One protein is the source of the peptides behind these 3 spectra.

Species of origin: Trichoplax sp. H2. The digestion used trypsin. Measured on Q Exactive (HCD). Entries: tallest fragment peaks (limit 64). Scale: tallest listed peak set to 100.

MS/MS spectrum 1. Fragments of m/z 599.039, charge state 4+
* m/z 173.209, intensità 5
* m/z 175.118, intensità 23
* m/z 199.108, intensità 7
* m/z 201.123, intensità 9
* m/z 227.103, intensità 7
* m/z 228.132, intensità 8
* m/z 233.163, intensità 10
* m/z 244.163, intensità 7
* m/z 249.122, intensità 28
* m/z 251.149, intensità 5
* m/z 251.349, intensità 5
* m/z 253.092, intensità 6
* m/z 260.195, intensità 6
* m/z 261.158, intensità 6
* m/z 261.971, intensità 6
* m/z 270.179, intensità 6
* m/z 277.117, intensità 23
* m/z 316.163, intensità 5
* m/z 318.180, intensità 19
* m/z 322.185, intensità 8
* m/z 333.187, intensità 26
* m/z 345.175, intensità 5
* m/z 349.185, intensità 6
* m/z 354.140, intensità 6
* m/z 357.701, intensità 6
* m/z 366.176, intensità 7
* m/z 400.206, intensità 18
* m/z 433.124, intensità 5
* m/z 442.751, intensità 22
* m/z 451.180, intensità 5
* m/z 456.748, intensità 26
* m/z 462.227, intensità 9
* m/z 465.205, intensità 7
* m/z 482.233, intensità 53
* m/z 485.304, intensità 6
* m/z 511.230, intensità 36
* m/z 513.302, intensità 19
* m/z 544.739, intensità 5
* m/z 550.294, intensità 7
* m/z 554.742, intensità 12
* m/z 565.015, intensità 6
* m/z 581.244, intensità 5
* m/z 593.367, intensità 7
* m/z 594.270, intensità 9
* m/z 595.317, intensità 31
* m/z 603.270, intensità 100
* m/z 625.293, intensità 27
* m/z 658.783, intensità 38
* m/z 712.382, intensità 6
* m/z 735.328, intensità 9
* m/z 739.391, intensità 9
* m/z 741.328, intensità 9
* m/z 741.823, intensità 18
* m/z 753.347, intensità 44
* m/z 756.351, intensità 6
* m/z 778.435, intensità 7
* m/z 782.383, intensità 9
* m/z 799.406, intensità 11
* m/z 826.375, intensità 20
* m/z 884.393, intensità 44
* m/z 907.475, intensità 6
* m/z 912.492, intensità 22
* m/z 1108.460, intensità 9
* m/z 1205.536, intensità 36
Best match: KTDHLFGLFEPSHMQYESAR (99%)
Assigned peaks: y(1) 175.118, b(5)^3 199.108, internal EP 227.103, internal LF-CO 233.163, internal FE-CO 249.122, internal HL 251.149, internal DH 253.092, internal LF 261.158, internal FE 277.117, y(3)-NH3 316.163, internal LFG 318.180, y(3) 333.187, b(3) 345.175, internal TDH 354.140, internal DHL 366.176, b(7)^2 400.206, internal YESA 451.180, b(8)^2 456.748, y(4) 462.227, b(4)-NH3 465.205, b(4) 482.233, y(8)^2 511.230, y(9)^2 554.742, internal PSHMQ 581.244, y(10)-H2O^2 594.270, b(5) 595.317, y(10)^2 603.270, y(5) 625.293, y(11)-H2O^2 658.783, y(6)-H2O 735.328, y(12)^2 741.328, y(6) 753.347, b(7)-NH3 782.383, b(7) 799.406, y(14)^2 826.375, y(7) 884.393, b(8) 912.492, y(10) 1205.536

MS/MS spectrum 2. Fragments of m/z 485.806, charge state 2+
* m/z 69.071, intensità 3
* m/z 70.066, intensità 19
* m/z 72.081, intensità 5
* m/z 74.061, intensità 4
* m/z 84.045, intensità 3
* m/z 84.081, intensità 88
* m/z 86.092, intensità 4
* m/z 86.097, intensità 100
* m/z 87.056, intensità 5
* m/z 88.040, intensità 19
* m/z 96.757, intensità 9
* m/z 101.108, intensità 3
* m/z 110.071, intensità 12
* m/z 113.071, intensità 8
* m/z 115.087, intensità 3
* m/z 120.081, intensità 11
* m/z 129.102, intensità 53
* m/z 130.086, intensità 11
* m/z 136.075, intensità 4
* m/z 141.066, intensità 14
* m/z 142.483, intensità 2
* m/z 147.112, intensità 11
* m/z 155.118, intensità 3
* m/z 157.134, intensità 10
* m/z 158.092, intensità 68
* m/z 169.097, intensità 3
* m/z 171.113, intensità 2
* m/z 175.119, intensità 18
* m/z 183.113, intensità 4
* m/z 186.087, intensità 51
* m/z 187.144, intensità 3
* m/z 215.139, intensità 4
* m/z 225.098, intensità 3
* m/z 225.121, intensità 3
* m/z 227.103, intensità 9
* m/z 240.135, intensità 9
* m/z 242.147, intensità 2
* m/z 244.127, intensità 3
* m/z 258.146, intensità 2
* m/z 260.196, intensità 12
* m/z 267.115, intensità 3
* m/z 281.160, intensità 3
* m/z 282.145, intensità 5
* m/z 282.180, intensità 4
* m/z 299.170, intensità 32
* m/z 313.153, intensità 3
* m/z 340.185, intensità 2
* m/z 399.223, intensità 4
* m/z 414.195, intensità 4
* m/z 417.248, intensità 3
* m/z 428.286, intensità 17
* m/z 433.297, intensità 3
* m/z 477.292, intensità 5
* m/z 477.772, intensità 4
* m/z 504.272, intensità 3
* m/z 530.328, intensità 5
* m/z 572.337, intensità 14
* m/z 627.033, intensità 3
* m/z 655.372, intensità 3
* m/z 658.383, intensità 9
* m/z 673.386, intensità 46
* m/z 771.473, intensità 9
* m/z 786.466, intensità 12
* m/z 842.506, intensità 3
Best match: KAIQILER (99%)
Assigned peaks: E-H2O immonium 84.045, K-NH3 immonium 84.081, L/I immonium 86.097, a(1) 101.108, y(1)-NH3 158.092, y(1) 175.119, b(2)-NH3 183.113, y(3) 417.248, precursor-NH3^2 477.292, y(4) 530.328, y(5) 658.383, y(6) 771.473, y(7) 842.506
Likely interfering peptide: NAITGSPAIK [z=2] - y(1) 147.112, b(2) 186.087, y(2) 260.196, b(3) 299.170, y(4) 428.286, y(6) 572.337, y(7) 673.386, y(8) 786.466

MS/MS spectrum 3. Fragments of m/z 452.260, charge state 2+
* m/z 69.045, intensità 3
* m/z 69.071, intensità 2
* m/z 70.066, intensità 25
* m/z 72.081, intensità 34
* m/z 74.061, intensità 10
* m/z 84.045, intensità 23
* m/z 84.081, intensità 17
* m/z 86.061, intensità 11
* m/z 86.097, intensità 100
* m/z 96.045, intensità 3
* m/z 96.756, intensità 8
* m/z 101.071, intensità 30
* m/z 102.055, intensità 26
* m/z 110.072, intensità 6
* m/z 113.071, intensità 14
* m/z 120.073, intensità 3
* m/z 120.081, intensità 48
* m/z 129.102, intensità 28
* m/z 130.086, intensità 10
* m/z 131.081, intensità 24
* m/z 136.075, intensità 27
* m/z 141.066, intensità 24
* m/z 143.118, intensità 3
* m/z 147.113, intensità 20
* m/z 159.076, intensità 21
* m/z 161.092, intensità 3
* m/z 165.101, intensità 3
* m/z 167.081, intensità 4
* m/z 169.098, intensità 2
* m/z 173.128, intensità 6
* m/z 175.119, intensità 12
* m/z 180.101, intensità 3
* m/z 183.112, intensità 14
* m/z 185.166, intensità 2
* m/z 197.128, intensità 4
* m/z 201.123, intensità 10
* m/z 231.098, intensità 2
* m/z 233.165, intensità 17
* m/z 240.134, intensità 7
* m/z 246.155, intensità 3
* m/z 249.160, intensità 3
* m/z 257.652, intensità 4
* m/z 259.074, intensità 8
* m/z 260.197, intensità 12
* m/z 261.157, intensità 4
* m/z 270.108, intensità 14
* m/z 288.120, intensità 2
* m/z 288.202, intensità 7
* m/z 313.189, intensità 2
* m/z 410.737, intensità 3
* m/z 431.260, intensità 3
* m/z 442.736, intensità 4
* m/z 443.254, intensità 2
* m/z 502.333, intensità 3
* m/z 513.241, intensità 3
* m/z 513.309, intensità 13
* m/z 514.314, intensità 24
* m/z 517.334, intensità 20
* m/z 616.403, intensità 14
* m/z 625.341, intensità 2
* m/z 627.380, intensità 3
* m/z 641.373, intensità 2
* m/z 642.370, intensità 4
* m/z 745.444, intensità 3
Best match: GTEVGSILK (99%)
Assigned peaks: V immonium 72.081, T immonium 74.061, E-H2O immonium 84.045, K-NH3 immonium 84.081, L/I immonium 86.097, E immonium 102.055, y(1)-H2O 129.102, y(1)-NH3 130.086, a(2) 131.081, b(2)-H2O 141.066, y(1) 147.113, b(2) 159.076, y(2) 260.197, b(3)-H2O 270.108, b(3) 288.120, precursor-H2O^2 443.254, y(5) 517.334, y(6) 616.403, y(7) 745.444

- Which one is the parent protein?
  Alkaline phosphatase (TRIADDRAFT_22012, B3RR73, Trichoplax adhaerens).

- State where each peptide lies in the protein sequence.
  GTEVGSILK (107-115), KTDHLFGLFEPSHMQYESAR (241-260), KAIQILER (276-283).

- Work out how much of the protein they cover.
  Coverage 8% (37/486 residues).